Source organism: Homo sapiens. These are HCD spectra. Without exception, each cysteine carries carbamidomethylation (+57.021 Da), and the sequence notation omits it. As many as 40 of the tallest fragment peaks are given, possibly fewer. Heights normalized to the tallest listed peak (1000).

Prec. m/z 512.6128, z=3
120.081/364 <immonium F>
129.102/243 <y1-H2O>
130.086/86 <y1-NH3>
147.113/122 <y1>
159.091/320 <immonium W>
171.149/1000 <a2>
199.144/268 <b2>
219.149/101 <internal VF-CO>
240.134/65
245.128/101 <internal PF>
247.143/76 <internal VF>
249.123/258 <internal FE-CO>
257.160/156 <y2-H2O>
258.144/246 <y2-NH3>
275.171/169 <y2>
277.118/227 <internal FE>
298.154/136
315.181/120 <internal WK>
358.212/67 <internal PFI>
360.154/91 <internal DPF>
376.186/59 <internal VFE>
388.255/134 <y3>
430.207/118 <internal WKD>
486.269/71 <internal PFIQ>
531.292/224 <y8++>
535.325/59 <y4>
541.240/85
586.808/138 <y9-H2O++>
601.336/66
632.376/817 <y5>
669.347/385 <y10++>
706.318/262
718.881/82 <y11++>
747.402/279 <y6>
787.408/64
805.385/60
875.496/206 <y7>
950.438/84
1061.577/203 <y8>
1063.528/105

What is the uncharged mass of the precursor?
Computed: 1534.817 Da. Method: (m/z − 1.00728) × 3.

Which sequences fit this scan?
* VVFEWKDPFIQK 99%

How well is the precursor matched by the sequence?
m/z calculated: 512.6134. Resulting error: -1.2 ppm.

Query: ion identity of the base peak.
Assignment for m/z 171.149: a2, i.e. the first 2 residues (VV), charge 1+, minus CO.

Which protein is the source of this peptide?
Proton-activated chloride channel (PACC1, Q9H813), residues 283 to 294.